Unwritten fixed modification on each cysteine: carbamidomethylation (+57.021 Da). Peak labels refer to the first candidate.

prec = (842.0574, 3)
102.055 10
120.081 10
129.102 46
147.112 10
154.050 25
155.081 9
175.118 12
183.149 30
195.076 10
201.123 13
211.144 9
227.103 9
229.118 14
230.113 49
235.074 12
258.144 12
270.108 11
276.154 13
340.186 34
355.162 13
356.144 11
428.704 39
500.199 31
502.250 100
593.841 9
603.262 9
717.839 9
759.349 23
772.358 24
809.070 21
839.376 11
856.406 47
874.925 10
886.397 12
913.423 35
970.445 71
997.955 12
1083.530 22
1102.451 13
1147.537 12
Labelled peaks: [(147.112, "y1+ +K"), (276.154, "y2+ +Q[+0.9840]"), (502.250, "y4+ +PE"), (759.349, "y7+ +GAE"), (856.406, "y8+ +P"), (428.704, "y8++"), (913.423, "y9+ +G"), (970.445, "y10+ +G"), (1083.530, "y11+ +L"), (229.118, "b2+ +VE"), (603.262, "b6+"), (1102.451, "b11+"), (129.102, "y1-H2O+"), (258.144, "y2-H2O+"), (839.376, "y8-NH3+"), (201.123, "a2+"), (155.081, "internal PG"), (183.149, "internal PL-CO"), (211.144, "internal PL"), (227.103, "internal EP"), (270.108, "internal PGD"), (340.186, "internal EPL"), (355.162, "internal PGAE"), (356.144, "internal EPE"), (500.199, "internal PGDTE"), (102.055, "imm(E)")]
Likeliest peptide: VETGSEPGDTEPLELGGPGAEPEQ[+0.9840]K - good
Chemical formula: C106H166N26O45
Monoisotopic mass: 2523.1500 Da
Error: +0.1 ppm
Organism: Homo sapiens
Precursor neutral mass: 2523.150 Da
Order not fixed by the main ion series: V1-E2, T3-E6, P7-E11, P12-E14, G19-E21, P22-E23

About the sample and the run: The biological material was derived from Homo sapiens. For digestion, trypsin was used. Fragment ions were generated by HCD.